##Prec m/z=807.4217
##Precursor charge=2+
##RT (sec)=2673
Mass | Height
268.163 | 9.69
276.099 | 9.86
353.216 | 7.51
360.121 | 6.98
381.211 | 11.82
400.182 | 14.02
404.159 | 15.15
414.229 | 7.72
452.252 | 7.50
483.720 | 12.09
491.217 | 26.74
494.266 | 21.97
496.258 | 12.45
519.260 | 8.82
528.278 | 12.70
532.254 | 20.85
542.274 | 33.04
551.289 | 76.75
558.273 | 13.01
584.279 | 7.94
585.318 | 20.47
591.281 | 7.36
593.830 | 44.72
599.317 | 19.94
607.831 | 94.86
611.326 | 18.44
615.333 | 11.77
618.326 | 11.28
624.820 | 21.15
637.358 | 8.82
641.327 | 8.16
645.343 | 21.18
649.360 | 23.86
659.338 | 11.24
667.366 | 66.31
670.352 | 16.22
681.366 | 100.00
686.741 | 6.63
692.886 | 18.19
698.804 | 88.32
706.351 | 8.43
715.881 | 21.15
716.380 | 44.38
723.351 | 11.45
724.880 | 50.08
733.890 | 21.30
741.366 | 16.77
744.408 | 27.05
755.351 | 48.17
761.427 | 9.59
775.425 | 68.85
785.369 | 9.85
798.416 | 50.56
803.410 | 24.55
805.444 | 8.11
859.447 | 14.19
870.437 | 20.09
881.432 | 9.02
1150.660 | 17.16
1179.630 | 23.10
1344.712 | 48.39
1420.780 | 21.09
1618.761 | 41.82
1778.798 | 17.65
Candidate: M[Oxidation]QQKLVDKNIFSF [secure]
Theoretical neutral mass: 1612.8283 Da
Precursor error: +0.3 ppm
Backbone bonds with an ion: 12 of 12
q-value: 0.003
Taxon: Camelus dromedarius
Annotated peaks: b11++ = 681.366; b10++ = 607.831; b9++ = 551.289; prec-CH4SO++ = 775.425; prec-H2O++ = 798.416; b12++ = 724.880; b11-NH3 = 1344.712; b12-NH3++ = 716.380; b9-H2O++ = 542.274; b6 = 744.408; b8++ = 494.266; y12++ = 733.890; b5 = 645.343; b12-H2O++ = 715.881; b4 = 532.254; y7 = 870.437; b10-NH3++ = 599.317; b10-CH4SO = 1150.660; b3 = 404.159; b7 = 859.447; y3 = 400.182; b2 = 276.099

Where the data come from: The sample material stems from Camelus dromedarius. There was no protease digestion in this experiment. Measurements were performed with impact HD as the instrument.